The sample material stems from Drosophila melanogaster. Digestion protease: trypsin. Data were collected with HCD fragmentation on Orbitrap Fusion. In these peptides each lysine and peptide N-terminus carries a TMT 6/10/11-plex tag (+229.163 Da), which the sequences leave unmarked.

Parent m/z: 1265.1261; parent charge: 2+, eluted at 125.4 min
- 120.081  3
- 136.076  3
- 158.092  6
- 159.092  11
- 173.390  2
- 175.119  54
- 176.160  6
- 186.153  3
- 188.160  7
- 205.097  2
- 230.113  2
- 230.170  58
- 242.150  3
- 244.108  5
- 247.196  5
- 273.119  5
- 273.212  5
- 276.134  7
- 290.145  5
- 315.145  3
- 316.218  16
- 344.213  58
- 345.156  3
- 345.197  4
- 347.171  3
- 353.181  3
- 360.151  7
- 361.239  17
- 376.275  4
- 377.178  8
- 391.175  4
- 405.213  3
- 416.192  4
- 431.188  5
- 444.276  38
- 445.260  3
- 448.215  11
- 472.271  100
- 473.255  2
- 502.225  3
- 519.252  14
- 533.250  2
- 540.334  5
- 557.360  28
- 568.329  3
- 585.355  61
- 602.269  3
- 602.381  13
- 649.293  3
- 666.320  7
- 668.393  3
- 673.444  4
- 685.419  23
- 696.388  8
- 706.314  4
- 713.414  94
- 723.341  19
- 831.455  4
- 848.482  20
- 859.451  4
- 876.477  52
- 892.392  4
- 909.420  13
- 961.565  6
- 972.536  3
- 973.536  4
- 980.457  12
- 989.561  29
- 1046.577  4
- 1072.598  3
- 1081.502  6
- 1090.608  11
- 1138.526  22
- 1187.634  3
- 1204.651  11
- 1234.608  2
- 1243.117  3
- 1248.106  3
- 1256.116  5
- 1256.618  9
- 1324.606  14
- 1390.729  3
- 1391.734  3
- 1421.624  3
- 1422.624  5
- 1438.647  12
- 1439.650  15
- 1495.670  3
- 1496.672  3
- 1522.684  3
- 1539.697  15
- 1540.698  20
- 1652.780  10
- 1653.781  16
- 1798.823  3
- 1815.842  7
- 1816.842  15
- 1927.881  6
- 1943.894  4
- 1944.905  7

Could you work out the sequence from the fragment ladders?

The precursor has m/z 1265.1261 and charge 2+, which gives a neutral mass of 2528.238 Da.

The y-ion series, read from the C-terminus, with a start of 19.018 (water plus a proton):
y1 175.119: +156.101 = R
y2 290.145: +115.026 = D
y3 377.178: +87.033 = S
y4 448.215: +71.037 = A
y5 519.252: +71.037 = A
y6 666.320: +147.068 = F
y7 723.341: +57.021 = G
y8 909.420: +186.079 = W
y9 980.457: +71.037 = A
y10 1081.502: +101.045 = T
y11 1138.526: +57.024 = G
y12 1324.606: +186.080 = W
y13 1438.647: +114.041 = N
y14 1539.697: +101.050 = T
y15 1652.780: +113.083 = L/I
y16 1815.842: +163.062 = Y
y17 1943.894: +128.052 = Q
From the final y ion to the full peptide (MH+): 585.35 = an unread stretch

b ladder (N-terminus first), start = proton (1.007):
b1 345.197: +344.190 = D with the terminal +229.16
b2 473.255: +128.058 = Q

From b 473.255, y 1943.894 and the neutral mass: 113.10 = L/I

The match is DQLQYLTNWGTAWGFAASDR (calculated mass 2528.229 Da). The ladders do not distinguish L from I.

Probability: 99%
What each peak is: whole tag (230.170); y1 (175.119); y11 (1138.526); y14 M+1 (1540.698); y7 (723.341); y15 M+1 (1653.781); y16 M+1 (1816.842); y14 (1539.697); y13 M+1 (1439.650); y5 (519.252); y12 (1324.606); y8 (909.420); y9 (980.457); y13 (1438.647); y4 (448.215); imm W (159.092); y15 (1652.780); parent-NH3(2+) (1256.618); y3 (377.178); b4-H2O (696.388); y16 (1815.842); y6 (666.320); y3-NH3 (360.151); y17 M+1 (1944.905); internal-GFA (276.134); y10 (1081.502); y1-NH3 (158.092); y13-NH3 M+1 (1422.624); y4-NH3 (431.188); y2 (290.145); parent-H2O(2+) (1256.116); y2-NH3 (273.119); y8-NH3 (892.392); y7-NH3 (706.314); b5-H2O (859.451); b1 (345.197); internal-WGTA (416.192); internal-WGF (391.175); y17 (1943.894); a2 (445.260); y13-NH3 (1421.624); b3-H2O (568.329); y5-NH3 (502.225); internal-AWG (315.145); imm F (120.081); b8-H2O (1187.634); b6-H2O (972.536); y16-NH3 (1798.823); y6-NH3 (649.293); internal-GFAA (347.171); imm Y (136.076); internal-LQY (405.213); internal-WGT (345.156); internal-GTA (230.113); b2 (473.255)